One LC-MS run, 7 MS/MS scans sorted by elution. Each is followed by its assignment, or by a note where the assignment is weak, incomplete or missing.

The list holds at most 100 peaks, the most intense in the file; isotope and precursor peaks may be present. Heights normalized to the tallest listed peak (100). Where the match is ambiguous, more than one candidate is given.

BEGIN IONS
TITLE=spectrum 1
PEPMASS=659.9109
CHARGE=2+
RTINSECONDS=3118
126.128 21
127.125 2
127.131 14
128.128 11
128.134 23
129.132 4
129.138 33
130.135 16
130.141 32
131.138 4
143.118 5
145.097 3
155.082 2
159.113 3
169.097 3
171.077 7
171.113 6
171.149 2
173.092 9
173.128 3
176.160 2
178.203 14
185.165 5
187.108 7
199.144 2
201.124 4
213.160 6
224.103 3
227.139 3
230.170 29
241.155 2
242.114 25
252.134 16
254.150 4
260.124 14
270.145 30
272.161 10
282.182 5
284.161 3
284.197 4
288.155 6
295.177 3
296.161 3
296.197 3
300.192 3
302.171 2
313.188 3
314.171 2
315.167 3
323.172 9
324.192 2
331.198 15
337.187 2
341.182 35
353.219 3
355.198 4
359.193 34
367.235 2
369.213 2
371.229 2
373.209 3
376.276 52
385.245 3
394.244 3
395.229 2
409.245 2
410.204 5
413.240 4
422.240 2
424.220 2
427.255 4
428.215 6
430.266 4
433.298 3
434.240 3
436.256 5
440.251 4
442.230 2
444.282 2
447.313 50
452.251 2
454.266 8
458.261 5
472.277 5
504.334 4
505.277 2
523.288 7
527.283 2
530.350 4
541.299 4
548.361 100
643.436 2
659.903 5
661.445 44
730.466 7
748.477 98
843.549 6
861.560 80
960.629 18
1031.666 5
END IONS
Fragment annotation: 376.276 y1, 447.313 y2, 548.361 y3, 748.477 y5, 861.560 y6, 960.629 y7, 1031.666 y8, 187.108 b2, 288.155 b3, 359.193 b4, 458.261 b5, 530.350 y3-H2O, 643.436 y4-H2O, 730.466 y5-H2O, 843.549 y6-H2O, 169.097 b2-H2O, 270.145 b3-H2O, 341.182 b4-H2O, 440.251 b5-H2O, 159.113 a2, 331.198 a4, 430.266 a5, 143.118 int AV-CO, 145.097 int TA-CO, 155.082 int TA-H2O, 171.113 int AV, 173.092 int TA, 173.128 int LS-CO, 185.165 int VL-CO, 201.124 int LS, 213.160 int VL, 242.114 int STA-H2O, 254.150 int TAV-H2O, 260.124 int STA, 272.161 int TAV, 282.182 int VLS-H2O, 284.161 int SIT-H2O, 284.197 int AVL, 300.192 int VLS, 302.171 int SIT, 371.229 int AVLS, 373.209 int SITA, 385.245 int TAVL, 230.170 whole tag, 126.128 reporter ion, 127.125 reporter ion, 127.131 reporter ion, 128.128 reporter ion, 128.134 reporter ion, 129.132 reporter ion, 129.138 reporter ion, 130.135 reporter ion, 130.141 reporter ion, 131.138 reporter ion
Putative peptide: VSTAVLSITAK[TMT6plex]
Confidence: very high, 99%
Alternative assignments: -
Mods: a TMT 6/10/11-plex tag on K11 | Formula: C56[13C]4H108N13[15N]O18 | Calculated mass: 1317.8071 Da | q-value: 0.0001 | Organism: Mus musculus | Neutral mass: 1317.807 Da

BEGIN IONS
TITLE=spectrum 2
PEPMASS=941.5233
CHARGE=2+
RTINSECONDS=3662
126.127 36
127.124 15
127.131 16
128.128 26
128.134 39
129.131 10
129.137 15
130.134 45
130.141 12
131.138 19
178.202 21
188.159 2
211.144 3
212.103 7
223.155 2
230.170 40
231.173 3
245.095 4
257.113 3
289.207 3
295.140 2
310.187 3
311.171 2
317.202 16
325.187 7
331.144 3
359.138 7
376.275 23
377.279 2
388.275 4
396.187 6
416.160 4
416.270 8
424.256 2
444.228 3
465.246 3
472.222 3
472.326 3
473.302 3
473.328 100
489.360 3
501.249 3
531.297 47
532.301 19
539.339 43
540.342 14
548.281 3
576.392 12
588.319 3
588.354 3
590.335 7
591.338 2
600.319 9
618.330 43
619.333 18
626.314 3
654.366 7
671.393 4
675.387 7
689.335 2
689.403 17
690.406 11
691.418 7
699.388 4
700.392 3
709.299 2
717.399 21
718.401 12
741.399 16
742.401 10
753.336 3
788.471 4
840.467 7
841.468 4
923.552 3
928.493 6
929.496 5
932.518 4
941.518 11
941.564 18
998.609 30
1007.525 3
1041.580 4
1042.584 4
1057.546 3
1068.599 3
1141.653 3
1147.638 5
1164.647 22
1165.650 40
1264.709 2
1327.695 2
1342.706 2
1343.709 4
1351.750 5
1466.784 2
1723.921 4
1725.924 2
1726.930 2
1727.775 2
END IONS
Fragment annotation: 376.275 y1, 539.339 y2, 654.366 y3, 741.399 y4, 840.467 y5, 1164.647 y8, 317.202 b1, 416.270 b2, 531.297 b3, 618.330 b4, 717.399 b5, 928.493 b7, 1041.580 b8, 1342.706 b11, 600.319 b4-H2O, 699.388 b5-H2O, 289.207 a1, 388.275 a2, 590.335 a4, 689.403 a5, 311.171 int VPN, 325.187 int PNL, 424.256 int VPNL, 626.314 int PNLVSD, 230.170 whole tag, 126.127 reporter ion, 127.124 reporter ion, 127.131 reporter ion, 128.128 reporter ion, 128.134 reporter ion, 129.131 reporter ion, 129.137 reporter ion, 130.134 reporter ion, 130.141 reporter ion, 131.138 reporter ion, 231.173 whole tag isotope, 377.279 y1 isotope, 532.301 b3 isotope, 540.342 y2 isotope, 591.338 a4 isotope, 619.333 b4 isotope, 690.406 a5 isotope, 700.392 b5-H2O isotope, 718.401 b5 isotope, 742.401 y4 isotope, 841.468 y5 isotope, 929.496 b7 isotope, 1042.584 b8 isotope, 1165.650 y8 isotope, 1343.709 b11 isotope
Putative peptide: [TMT6plex]-SVDSVPNLVSDYK[TMT6plex] picked at isotope +1
Confidence: very high, 99%
Alternative assignments: -
Mods: a TMT 6/10/11-plex tag on the N-terminus and a TMT 6/10/11-plex tag on K13 | Formula: C78[13C]8H139N17[15N]2O27 | Calculated mass: 1880.0297 Da | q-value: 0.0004 | Organism: Mus musculus | Neutral mass: 1881.032 Da (M+1 peak)

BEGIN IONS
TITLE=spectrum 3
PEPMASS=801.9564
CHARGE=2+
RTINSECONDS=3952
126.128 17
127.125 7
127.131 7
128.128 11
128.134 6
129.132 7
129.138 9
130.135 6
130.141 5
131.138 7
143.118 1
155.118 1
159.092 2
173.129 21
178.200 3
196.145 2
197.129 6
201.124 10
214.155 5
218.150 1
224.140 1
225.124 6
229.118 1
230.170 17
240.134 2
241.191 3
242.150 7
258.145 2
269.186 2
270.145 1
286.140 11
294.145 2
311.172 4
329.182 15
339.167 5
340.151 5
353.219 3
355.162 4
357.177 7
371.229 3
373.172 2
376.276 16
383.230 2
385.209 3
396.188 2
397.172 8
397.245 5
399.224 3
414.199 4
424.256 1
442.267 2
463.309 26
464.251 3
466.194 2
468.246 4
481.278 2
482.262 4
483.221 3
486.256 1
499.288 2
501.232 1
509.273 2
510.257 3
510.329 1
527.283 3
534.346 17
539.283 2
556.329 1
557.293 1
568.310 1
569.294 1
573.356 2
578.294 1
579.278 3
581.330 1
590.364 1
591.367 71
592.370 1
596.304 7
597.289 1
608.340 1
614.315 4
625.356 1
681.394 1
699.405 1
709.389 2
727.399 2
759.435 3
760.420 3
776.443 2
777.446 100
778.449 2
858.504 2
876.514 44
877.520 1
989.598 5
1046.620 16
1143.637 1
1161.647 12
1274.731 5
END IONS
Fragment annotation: 376.276 y1, 463.309 y2, 534.346 y3, 591.367 y4, 777.446 y5, 876.514 y6, 989.598 y7, 1046.620 y8, 1161.647 y9, 581.330 y9^2+, 1274.731 y10, 201.124 b2, 329.182 b3, 442.267 b4, 557.293 b5, 614.315 b6, 727.399 b7, 573.356 y4-H2O, 759.435 y5-H2O, 760.420 y5-NH3, 858.504 y6-H2O, 1143.637 y9-H2O, 311.172 b3-H2O, 424.256 b4-H2O, 539.283 b5-H2O, 596.304 b6-H2O, 597.289 b6-NH3, 709.389 b7-H2O, 173.129 a2, 699.405 a7, 214.155 int IQ-CO, 229.118 int LD, 242.150 int IQ, 286.140 int LDG, 357.177 int QLD, 385.209 int DGLV, 399.224 int LDGL, 414.199 int QLDG, 159.092 imm W, 230.170 whole tag, 126.128 reporter ion, 127.125 reporter ion, 127.131 reporter ion, 128.128 reporter ion, 128.134 reporter ion, 129.132 reporter ion, 129.138 reporter ion, 130.135 reporter ion, 130.141 reporter ion, 131.138 reporter ion, 592.370 y4 isotope, 778.449 y5 isotope, 877.520 y6 isotope
Putative peptide: SIQLDGLVWGASK[TMT6plex]
Confidence: very high, 99%
Alternative assignments: -
Mods: a TMT 6/10/11-plex tag on K13 | Formula: C70[13C]4H120N17[15N]O21 | Calculated mass: 1601.8980 Da | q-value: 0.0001 | Organism: Mus musculus | Neutral mass: 1601.898 Da

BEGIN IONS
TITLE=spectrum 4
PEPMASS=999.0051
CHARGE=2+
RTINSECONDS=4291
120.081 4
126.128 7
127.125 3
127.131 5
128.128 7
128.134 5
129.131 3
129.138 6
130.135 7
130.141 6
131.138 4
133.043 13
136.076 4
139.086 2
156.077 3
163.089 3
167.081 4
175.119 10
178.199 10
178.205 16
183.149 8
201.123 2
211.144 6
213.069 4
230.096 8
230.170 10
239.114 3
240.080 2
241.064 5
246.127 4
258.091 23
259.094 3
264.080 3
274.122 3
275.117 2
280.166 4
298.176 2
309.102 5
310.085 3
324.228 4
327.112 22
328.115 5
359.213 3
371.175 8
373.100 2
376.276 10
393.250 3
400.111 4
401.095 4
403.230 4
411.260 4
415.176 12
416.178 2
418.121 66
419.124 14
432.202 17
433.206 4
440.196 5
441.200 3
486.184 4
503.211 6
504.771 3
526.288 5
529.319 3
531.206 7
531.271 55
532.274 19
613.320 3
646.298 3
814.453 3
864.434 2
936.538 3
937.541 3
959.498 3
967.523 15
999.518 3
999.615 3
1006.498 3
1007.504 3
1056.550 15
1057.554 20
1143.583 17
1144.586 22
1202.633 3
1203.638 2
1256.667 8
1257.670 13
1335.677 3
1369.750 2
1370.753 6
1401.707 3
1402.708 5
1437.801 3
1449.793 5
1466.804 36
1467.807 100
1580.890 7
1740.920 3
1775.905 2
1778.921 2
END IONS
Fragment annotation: 175.119 y1, 432.202 y3, 531.271 y4, 646.298 y5, 959.498 y8, 1056.550 y9, 1143.583 y10, 1256.667 y11, 1369.750 y12, 1466.804 y13, 258.091 b2, 418.121 b3, 531.206 b4, 415.176 y3-NH3, 240.080 b2-H2O, 400.111 b3-H2O, 133.043 a1, 230.096 a2, 503.211 a4, 183.149 int LP-CO, 201.123 int LS, 211.144 int LP, 246.127 int C[Carbamidomethyl]L-CO, 274.122 int C[Carbamidomethyl]L, 280.166 int LSP-H2O, 298.176 int LSP, 324.228 int LPL, 371.175 int PC[Carbamidomethyl]L, 411.260 int PLLS, 526.288 int PSLLD, 126.128 reporter ion, 127.125 reporter ion, 127.131 reporter ion, 128.128 reporter ion, 128.134 reporter ion, 129.131 reporter ion, 129.138 reporter ion, 130.135 reporter ion, 130.141 reporter ion, 131.138 reporter ion, 259.094 b2 isotope, 416.178 y3-NH3 isotope, 419.124 b3 isotope, 433.206 y3 isotope, 532.274 y4 isotope, 1144.586 y10 isotope
Putative peptide: C[Carbamidomethyl]PC[Carbamidomethyl]LPLLSPSLLDVPC[Carbamidomethyl]R
Confidence: very high, 99%
Alternative assignments: -
Mods: carbamidomethylation on C1, carbamidomethylation on C3 and carbamidomethylation on C16 | Formula: C86H145N23O25S3 | Calculated mass: 1995.9944 Da | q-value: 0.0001 | Organism: Mus musculus | Neutral mass: 1995.996 Da

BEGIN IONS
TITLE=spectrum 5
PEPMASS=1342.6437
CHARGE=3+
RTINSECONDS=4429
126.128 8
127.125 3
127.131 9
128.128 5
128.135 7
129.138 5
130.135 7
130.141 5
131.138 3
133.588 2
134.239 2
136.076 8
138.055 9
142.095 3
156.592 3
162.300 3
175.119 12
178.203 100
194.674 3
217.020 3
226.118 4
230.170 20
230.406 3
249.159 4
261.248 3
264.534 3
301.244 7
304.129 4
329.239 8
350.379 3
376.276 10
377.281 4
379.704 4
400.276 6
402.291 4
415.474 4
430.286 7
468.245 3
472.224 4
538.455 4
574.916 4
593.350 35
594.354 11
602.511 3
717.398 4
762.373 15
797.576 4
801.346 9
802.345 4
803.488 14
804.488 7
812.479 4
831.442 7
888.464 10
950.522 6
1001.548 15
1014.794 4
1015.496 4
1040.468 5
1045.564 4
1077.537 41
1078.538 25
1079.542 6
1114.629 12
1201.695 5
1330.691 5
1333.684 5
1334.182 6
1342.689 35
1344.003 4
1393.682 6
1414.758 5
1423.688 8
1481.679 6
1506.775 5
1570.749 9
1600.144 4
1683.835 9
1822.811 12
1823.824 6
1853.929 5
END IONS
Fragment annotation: 175.119 y1, 1077.537 y10, 1481.679 y14, 1822.811 y17, 430.286 b2, 593.350 b3, 803.488 b5, 950.522 b6, 1393.682 b10, 1506.775 b11, 402.291 a2, 226.118 int PAG, 472.224 int PLM[Oxidation]N, 136.076 imm Y, 230.170 whole tag, 126.128 reporter ion, 127.125 reporter ion, 127.131 reporter ion, 128.128 reporter ion, 128.135 reporter ion, 129.138 reporter ion, 130.135 reporter ion, 130.141 reporter ion, 131.138 reporter ion, 594.354 b3 isotope, 804.488 b5 isotope, 1078.538 y10 isotope, 1079.542 y10 2nd isotope, 1823.824 y17 isotope
Putative peptide: [TMT6plex]-SLYPLM[Oxidation]NVDDLYGTLYVPQ[Deamidated]DGTMDPAGTC[Carbamidomethyl]TTLTR picked at isotope +1
Confidence: moderate, 80%
Alternative assignments: [TMT6plex]-SLYPLM[Oxidation]NVDDLYGTLYVPQDGTMDPAGTC[Carbamidomethyl]TTLTR picked at isotope +2 (very low, 10%)
Either deamidation, or the instrument picked a heavier isotope.
Organism: Mus musculus | Neutral mass: 4024.909 Da (M+1 peak)

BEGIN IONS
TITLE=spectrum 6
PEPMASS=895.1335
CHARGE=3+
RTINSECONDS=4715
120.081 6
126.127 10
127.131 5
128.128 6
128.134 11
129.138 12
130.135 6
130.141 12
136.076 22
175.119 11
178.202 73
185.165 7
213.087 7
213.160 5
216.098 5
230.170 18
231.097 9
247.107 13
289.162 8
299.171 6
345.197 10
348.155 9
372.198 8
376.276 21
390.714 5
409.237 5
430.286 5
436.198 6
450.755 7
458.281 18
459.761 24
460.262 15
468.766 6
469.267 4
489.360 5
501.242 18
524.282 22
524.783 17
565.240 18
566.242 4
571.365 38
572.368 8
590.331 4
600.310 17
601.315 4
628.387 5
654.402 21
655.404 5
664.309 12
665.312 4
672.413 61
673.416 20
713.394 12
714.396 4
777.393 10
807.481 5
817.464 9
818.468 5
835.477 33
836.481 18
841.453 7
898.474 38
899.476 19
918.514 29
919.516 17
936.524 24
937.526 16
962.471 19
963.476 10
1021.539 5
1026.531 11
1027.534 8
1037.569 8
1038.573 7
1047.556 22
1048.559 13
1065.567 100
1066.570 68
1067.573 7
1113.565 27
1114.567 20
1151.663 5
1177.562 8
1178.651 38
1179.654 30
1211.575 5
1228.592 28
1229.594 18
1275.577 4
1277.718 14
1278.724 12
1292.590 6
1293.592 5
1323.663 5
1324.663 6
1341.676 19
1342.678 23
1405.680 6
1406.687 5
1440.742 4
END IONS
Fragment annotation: 175.119 y1, 289.162 y2, 436.198 y3, 565.240 y4, 664.309 y5, 777.393 y6, 962.471 y8, 1177.562 y10, 1292.590 y11, 1405.680 y12, 345.197 b1, 458.281 b2, 571.365 b3, 672.413 b4, 835.477 b5, 936.524 b6, 1065.567 b7, 1178.651 b8, 1277.718 b9, 372.198 y3-CH4SO, 501.242 y4-CH4SO, 600.310 y5-CH4SO, 713.394 y6-CH4SO, 841.453 y7-CH4SO, 898.474 y8-CH4SO, 1026.531 y9-CH4SO, 1113.565 y10-CH4SO, 1228.592 y11-CH4SO, 1341.676 y12-CH4SO, 1440.742 y13-CH4SO, 654.402 b4-H2O, 817.464 b5-H2O, 918.514 b6-H2O, 1047.556 b7-H2O, 430.286 a2, 807.481 a5, 1037.569 a7, 185.165 int LV-CO, 213.087 int TE-H2O, 213.160 int LV, 216.098 int SQ, 231.097 int TE, 299.171 int GQL, 136.076 imm Y, 230.170 whole tag, 126.127 reporter ion, 127.131 reporter ion, 128.128 reporter ion, 128.134 reporter ion, 129.138 reporter ion, 130.135 reporter ion, 130.141 reporter ion, 566.242 y4 isotope, 572.368 b3 isotope, 601.315 y5-CH4SO isotope, 655.404 b4-H2O isotope, 665.312 y5 isotope, 673.416 b4 isotope, 714.396 y6-CH4SO isotope, 818.468 b5-H2O isotope, 836.481 b5 isotope, 899.476 y8-CH4SO isotope, 919.516 b6-H2O isotope, 937.526 b6 isotope, 963.476 y8 isotope, 1027.534 y9-CH4SO isotope, 1038.573 a7 isotope, 1048.559 b7-H2O isotope, 1066.570 b7 isotope, 1067.573 b7 2nd isotope, 1114.567 y10-CH4SO isotope, 1179.654 b8 isotope, 1229.594 y11-CH4SO isotope, 1278.724 b9 isotope, 1293.592 y11 isotope, 1342.678 y12-CH4SO isotope, 1406.687 y12 isotope
Putative peptide: [TMT6plex]-DILTYTELVLDSQGQLVEM[Oxidation]NR picked at isotope +1
Confidence: very high, 99%
Alternative assignments: -
Mods: a TMT 6/10/11-plex tag on the N-terminus and oxidation on M19 | Formula: C113[13C]4H193N28[15N]O40S | Calculated mass: 2681.3785 Da | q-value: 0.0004 | Organism: Mus musculus | Neutral mass: 2682.379 Da (M+1 peak)

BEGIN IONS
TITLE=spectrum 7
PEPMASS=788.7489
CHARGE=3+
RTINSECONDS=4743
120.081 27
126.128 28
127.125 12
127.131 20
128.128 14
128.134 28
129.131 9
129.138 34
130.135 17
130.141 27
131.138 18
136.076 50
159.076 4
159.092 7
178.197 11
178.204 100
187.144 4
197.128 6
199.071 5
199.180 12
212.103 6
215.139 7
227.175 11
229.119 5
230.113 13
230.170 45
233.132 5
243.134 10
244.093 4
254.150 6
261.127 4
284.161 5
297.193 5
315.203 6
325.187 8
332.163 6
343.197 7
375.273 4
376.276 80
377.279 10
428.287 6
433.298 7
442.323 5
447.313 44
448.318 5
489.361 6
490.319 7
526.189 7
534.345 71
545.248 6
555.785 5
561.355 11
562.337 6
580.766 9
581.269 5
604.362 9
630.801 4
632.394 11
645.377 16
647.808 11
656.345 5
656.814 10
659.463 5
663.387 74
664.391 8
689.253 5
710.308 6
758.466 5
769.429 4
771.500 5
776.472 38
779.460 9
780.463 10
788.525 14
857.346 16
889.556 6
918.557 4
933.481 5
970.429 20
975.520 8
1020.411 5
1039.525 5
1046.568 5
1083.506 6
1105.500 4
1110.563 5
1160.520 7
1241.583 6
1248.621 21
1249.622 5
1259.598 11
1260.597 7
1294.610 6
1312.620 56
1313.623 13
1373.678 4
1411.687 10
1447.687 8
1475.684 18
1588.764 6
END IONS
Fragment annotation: 376.276 y1, 447.313 y2, 534.345 y3, 663.387 y4, 776.472 y5, 889.556 y6, 230.113 b3, 343.197 b4, 1039.525 b10, 1110.563 b11, 555.785 b11^2+, 1312.620 b13, 656.814 b13^2+, 1475.684 b14, 1588.764 b15, 645.377 y4-H2O, 758.466 y5-H2O, 212.103 b3-H2O, 325.187 b4-H2O, 656.345 b7-H2O, 769.429 b8-H2O, 975.520 b10-CH4SO, 1046.568 b11-CH4SO, 1248.621 b13-CH4SO, 1294.610 b13-H2O, 647.808 b13-H2O^2+, 1411.687 b14-CH4SO, 315.203 a4, 1447.687 a14, 159.076 int GT, 187.144 int TL-CO, 197.128 int TL-H2O, 199.180 int LI-CO, 215.139 int TL, 227.175 int LI, 233.132 int IM[Oxidation]-CO, 243.134 int LE, 261.127 int IM[Oxidation], 332.163 int IM[Oxidation]A, 136.076 imm Y, 230.170 whole tag, 126.128 reporter ion, 127.125 reporter ion, 127.131 reporter ion, 128.128 reporter ion, 128.134 reporter ion, 129.131 reporter ion, 129.138 reporter ion, 130.135 reporter ion, 130.141 reporter ion, 131.138 reporter ion, 377.279 y1 isotope, 448.318 y2 isotope, 664.391 y4 isotope, 1249.622 b13-CH4SO isotope, 1313.623 b13 isotope
Putative peptide: AGTLIM[Oxidation]ALHDASDYLLESAK[TMT6plex]
Confidence: very high, 99%
Alternative assignments: -
Mods: oxidation on M6 and a TMT 6/10/11-plex tag on K20 | Formula: C101[13C]4H171N24[15N]O34S | Calculated mass: 2363.2246 Da | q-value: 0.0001 | Organism: Mus musculus | Neutral mass: 2363.225 Da

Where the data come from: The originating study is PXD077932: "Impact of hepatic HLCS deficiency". Origin (species): Mus musculus. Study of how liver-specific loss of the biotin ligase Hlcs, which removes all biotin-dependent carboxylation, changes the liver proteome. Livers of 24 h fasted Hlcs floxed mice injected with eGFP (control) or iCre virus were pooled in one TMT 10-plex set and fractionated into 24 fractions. Recorded for this sample: run type: fraction series; material: liver; genotype: Hlcs floxed; time: 24 h fasted; tmt mix: eGFP-injected control and iCre-injected Hlcs liver knockout; fraction: 5. Proteolytic enzyme: trypsin. Recorded with HCD fragmentation (instrument: Orbitrap Fusion Lumos).